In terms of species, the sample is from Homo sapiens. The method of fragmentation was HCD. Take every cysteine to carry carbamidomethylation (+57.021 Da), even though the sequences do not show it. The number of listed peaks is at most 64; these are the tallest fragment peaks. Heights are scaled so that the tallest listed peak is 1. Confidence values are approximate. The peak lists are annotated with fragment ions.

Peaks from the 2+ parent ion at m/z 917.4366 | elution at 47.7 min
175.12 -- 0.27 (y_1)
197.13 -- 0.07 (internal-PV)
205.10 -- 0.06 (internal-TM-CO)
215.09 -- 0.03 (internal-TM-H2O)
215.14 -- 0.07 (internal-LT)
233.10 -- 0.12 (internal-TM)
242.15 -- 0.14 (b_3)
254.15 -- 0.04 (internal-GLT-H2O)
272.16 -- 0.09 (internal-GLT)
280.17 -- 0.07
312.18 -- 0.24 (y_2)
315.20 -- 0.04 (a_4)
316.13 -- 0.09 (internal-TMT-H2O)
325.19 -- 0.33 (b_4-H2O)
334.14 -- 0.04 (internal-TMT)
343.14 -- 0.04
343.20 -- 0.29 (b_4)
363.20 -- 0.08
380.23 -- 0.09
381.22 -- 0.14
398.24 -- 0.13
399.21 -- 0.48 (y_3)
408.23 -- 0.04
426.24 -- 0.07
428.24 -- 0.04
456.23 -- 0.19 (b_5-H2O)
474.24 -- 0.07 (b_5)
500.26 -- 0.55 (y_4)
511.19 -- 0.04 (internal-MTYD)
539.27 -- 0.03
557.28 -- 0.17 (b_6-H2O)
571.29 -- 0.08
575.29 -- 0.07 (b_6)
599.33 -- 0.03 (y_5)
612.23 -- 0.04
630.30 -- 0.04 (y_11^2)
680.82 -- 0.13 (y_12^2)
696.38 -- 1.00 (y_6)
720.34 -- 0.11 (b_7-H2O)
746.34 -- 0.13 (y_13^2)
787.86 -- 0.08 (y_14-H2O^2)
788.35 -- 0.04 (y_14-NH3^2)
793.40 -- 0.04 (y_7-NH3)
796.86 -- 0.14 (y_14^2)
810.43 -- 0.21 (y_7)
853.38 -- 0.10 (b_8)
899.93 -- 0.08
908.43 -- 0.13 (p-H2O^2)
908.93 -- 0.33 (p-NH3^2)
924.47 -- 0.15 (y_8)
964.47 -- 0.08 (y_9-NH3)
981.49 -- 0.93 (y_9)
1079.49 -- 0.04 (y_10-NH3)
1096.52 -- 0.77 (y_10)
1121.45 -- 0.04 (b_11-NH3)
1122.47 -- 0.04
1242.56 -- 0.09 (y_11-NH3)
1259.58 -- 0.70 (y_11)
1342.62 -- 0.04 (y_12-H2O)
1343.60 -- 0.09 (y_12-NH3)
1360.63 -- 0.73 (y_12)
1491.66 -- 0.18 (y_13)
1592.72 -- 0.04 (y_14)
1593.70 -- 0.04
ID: AGLTMTYDGNNPVTSHR
Confidence in the match: 99%
Elemental formula: C76H120N24O27S | Monoisotopic mass: 1832.8475 Da | Intensity explained: 91% | Cleavages seen: 14 of 16 | Protein: Solute carrier organic anion transporter family member 1B1 (SLCO1B1, Q9Y6L6) | Residues: 436-452 | Species: Homo sapiens | Measured neutral mass: 1832.859 Da